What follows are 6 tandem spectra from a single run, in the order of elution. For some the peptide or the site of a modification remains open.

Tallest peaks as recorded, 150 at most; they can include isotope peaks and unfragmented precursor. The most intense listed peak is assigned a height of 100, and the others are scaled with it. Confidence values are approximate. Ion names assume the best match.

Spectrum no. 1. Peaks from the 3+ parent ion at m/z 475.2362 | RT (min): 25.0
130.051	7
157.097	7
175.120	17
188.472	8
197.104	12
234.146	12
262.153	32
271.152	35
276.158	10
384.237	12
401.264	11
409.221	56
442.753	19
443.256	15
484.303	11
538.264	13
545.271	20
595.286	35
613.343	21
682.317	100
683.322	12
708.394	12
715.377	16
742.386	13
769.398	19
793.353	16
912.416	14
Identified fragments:
y1 +R	175.120
y2 +S	262.153
y3 +F	409.221
y4 +E	538.264
y5 +G	595.286
y6 +S	682.317
y8 +TE	912.416
b2 +(cam)-GR	271.152
b3 +L	384.237
b5 +QT	613.343
b6 +E	742.386
y7-H2O	793.353
y6 iso1	683.322
Peptide matches:
* (cam)-GRLQTESGEFSR | 75%
* something else | 25%

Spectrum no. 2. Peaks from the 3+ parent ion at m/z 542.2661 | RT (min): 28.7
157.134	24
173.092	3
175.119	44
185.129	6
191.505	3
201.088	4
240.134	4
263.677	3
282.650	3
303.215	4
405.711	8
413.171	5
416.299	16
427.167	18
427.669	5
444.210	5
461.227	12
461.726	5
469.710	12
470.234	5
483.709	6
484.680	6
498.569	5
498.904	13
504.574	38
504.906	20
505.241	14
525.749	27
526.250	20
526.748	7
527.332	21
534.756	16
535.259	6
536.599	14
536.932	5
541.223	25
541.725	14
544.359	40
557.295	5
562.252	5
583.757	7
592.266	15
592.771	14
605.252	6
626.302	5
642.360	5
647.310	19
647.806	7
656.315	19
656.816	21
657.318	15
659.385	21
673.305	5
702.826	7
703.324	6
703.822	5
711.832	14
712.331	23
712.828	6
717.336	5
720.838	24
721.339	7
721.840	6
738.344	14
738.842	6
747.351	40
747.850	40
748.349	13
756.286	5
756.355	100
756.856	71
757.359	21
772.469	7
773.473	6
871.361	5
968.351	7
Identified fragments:
y1 +R	175.119
y2 +K	303.215
y3 +L	416.299
y4 +Q	544.359
y5 +D	659.385
y6 +I	772.469
y7++ +E(ca)	470.234
y8++ +E	534.756
y9++ +D	592.266
y10++ +K	656.315
y11++ +E	720.838
y12++ +A	756.355
y12+++	504.574
b2 +IA	185.129
b5 +EKD	557.295
b7++ +EE(ca)	427.167
b8++ +I	483.709
b10++ +DQ	605.252
y4-NH3	527.332
y5-NH3	642.360
y7-H2O++	461.227
y8-H2O++	525.749
y9-NH3++	583.757
y10-H2O++	647.310
y11-H2O++	711.832
y11-NH3++	712.331
y12-H2O++	747.351
y12-NH3++	747.850
b12-NH3++	717.336
a2	157.134
int. AE-CO	173.092
int. AE	201.088
int. AEKD	444.210
b7++ iso1	427.669
y7-H2O++ iso1	461.726
y12+++ iso1	504.906
y12+++ iso2	505.241
y8-H2O++ iso1	526.250
y8-H2O++ iso2	526.748
y8++ iso1	535.259
y9++ iso1	592.771
y10-H2O++ iso1	647.806
y10++ iso1	656.816
y10++ iso2	657.318
y11-NH3++ iso1	712.828
y11++ iso1	721.339
y11++ iso2	721.840
y12-NH3++ iso1	748.349
y12++ iso1	756.856
y12++ iso2	757.359
y6 iso1	773.473
Peptide matches:
* IAEKDEEIDQLKR, carrying a calcium ion in place of two protons (+37.947 Da) at an undetermined site | 90%

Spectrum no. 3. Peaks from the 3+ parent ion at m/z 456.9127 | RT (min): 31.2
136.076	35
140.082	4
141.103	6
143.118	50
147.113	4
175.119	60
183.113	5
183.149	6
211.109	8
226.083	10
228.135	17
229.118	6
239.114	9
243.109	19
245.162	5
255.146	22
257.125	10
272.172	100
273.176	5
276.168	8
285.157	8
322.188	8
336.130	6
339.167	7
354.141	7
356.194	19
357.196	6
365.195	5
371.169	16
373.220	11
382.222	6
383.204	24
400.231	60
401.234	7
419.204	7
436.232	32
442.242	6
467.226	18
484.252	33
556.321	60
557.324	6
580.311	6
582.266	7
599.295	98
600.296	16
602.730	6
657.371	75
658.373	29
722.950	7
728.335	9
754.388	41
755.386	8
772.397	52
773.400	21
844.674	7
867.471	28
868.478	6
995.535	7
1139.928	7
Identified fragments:
y1 +R	175.119
y2 +P	272.172
y3 +Q	400.231
y4 +K(fo)	556.321
y5 +T	657.371
y6 +D	772.397
b2 +IN	228.135
b3 +Q	356.194
b4 +Q	484.252
y2-NH3	255.146
y3-H2O	382.222
y3-NH3	383.204
y6-H2O	754.388
y7-H2O	867.471
y8-H2O	995.535
b2-NH3	211.109
b3-NH3	339.167
b4-NH3	467.226
b5-NH3	580.311
int. LD	229.118
int. NQ	243.109
int. QQ	257.125
int. K(fo)Q	285.157
int. NQQ	371.169
y2 iso1	273.176
b3 iso1	357.196
y3 iso1	401.234
y4 iso1	557.324
y5 iso1	658.373
y6-H2O iso1	755.386
y6 iso1	773.400
y7-H2O iso1	868.478
Peptide matches:
* INQQLDTK(fo)QPR | 90%
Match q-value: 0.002

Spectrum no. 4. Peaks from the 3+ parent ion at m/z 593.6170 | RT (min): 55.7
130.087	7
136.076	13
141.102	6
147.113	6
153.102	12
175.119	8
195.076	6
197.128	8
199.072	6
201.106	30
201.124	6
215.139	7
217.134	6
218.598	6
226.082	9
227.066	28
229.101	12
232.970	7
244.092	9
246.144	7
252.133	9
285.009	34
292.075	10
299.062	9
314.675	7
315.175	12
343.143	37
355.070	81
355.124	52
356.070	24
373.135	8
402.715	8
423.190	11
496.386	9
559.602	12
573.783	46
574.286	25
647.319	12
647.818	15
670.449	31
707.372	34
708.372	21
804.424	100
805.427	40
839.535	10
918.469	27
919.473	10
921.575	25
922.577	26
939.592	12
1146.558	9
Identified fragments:
y1 +K	147.113
y5	707.372
y6 +P	804.424
y6++	402.715
y7 +N	918.469
y9 +PM	1146.558
y9++	573.783
y10++ +F	647.319
b3 +EDQ	373.135
y1-NH3	130.087
b2-H2O	227.066
b3-H2O	355.124
int. PM-CO	201.106
int. PM	229.101
int. DQ	244.092
int. PMN	343.143
immonium Y	136.076
y9++ iso1	574.286
y10++ iso1	647.818
y5 iso1	708.372
y6 iso1	805.427
y7 iso1	919.473
Peptide matches:
* EDQIFPMNPPK(cam)YDK | 45%
* EDQIFPMNPPKYD(cam)K | 30%
* something else | 25%
Same sequence; the site is what is uncertain.

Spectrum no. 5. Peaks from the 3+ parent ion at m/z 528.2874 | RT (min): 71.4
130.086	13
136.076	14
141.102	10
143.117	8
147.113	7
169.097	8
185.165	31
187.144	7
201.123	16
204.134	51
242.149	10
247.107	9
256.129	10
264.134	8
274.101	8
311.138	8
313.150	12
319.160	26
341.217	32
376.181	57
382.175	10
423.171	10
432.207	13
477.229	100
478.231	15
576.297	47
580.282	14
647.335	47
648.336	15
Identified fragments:
y1 +K	147.113
y2 +D(cam)	319.160
y3 +G	376.181
y4 +T	477.229
y5 +V	576.297
y6 +A	647.335
b3 +VIQ	341.217
y1-NH3	130.086
a2	185.165
int. VT	201.123
int. IQ	242.149
int. YF	311.138
int. YFA	382.175
immonium Y	136.076
y4 iso1	478.231
y6 iso1	648.336
Peptide matches:
* VIQYFATIAVTGD(cam)K | 70%
* VIQYFATIAVTGDK(cam) | 5%
* something else | 25%
Same sequence; the site is what is uncertain.

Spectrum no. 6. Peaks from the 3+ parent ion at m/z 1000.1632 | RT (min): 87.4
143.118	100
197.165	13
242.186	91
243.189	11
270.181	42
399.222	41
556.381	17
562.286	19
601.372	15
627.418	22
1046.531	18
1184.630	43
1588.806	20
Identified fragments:
y5	556.381
y6 +A	627.418
y12	1184.630
y16	1588.806
b2 +(cam)-IV	270.181
b3 +E	399.222
b4 +Y	562.286
a1	143.118
a2	242.186
a2 iso1	243.189
Peptide matches:
* (cam)-IVEYLQSYDEITAMTGDGVNDAPALKK | 40%
* something else | 60%

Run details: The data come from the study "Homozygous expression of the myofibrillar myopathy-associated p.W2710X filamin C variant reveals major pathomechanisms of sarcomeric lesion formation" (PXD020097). Sample from Mus musculus. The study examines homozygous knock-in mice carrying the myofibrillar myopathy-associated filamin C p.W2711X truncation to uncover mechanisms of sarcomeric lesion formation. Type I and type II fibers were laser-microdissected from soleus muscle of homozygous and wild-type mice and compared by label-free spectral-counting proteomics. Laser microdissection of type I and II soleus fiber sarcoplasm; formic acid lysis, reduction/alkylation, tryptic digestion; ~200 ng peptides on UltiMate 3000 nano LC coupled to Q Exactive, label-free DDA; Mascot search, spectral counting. The sample: material: soleus muscle fiber sarcoplasm, laser-microdissected; extract: tryptic digest. Enzyme used for proteolysis: trypsin. Instrument | Q Exactive.